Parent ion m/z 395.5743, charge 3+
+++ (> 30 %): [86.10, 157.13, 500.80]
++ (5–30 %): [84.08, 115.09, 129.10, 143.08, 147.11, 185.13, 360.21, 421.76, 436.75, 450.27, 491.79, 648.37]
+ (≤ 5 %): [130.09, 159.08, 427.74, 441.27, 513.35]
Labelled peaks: 147.11 = y1 +K | 513.35 = y4 +RPL | 421.76 = y7++ +SNK | 450.27 = y8++ +G | 500.80 = y9++ +T | 185.13 = b2 +AI | 129.10 = y1-H2O | 130.09 = y1-NH3 | 441.27 = y8-H2O++ | 491.79 = y9-H2O++ | 157.13 = a2 | 159.08 = TG internal | 84.08 = Imm-K-NH3 | 86.10 = Imm-L/I
Possible identities:
  AITGSNKRPLK (prob. 0.99)
Modifications: none; Intensity explained: 88%; Backbone bonds with an ion: 5 of 10; Protein match: DNA-directed RNA polymerase subunit beta' (rpoC, Q88QP1); Location: 315-325; Species: Pseudomonas putida; Precursor neutral mass: 1183.701 Da; Residues the ladder does not order: A1-I2, S5-K7, R8-L10

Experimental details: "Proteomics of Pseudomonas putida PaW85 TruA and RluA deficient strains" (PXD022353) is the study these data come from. Biological source: Pseudomonas putida KT2440. The sample was digested using trypsin. Mass spectrometer: LTQ Orbitrap XL.